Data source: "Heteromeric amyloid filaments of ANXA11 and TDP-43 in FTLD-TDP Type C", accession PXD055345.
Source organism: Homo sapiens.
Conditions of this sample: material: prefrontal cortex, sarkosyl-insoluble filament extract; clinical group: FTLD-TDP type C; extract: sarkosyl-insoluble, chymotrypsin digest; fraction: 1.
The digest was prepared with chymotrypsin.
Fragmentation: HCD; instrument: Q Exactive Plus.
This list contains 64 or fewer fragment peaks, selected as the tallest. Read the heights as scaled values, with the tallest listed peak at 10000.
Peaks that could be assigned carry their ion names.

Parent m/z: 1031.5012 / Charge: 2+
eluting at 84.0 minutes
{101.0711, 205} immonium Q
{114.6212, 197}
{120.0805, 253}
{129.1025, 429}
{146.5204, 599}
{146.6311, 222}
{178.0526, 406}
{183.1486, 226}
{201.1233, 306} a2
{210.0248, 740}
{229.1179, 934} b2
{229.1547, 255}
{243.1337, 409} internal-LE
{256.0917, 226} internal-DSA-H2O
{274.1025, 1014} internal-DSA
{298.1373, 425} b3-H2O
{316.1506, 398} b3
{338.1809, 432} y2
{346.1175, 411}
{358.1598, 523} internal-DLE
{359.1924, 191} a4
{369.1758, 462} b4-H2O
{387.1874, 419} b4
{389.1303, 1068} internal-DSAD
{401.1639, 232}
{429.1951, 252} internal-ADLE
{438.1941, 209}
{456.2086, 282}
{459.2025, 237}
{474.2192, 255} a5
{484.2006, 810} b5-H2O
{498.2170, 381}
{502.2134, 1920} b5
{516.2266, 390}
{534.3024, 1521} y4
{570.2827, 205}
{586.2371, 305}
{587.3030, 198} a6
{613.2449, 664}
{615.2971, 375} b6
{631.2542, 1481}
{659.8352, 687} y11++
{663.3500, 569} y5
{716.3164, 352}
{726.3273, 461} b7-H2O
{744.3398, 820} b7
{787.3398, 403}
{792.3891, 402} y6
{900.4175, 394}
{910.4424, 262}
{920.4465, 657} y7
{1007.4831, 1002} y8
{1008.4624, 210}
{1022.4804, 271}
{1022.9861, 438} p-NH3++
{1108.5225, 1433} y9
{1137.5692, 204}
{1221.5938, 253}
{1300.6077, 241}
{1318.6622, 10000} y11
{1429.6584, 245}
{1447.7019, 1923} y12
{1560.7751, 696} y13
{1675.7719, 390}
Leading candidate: IDSADLEPITSQEEPVRY - 0.99
Mods: none
Molecular formula: C89H140N22O34
Theoretical neutral mass: 2060.9902 Da
Backbone bonds with an ion: 13 of 17
From protein: CTP synthase 1 (CTPS1, P17812)
Protein positions: 337-354
Observed mass: 2060.988 Da
Order not shown by the fragments: I1-D2, P8-I9, P15-V16, R17-Y18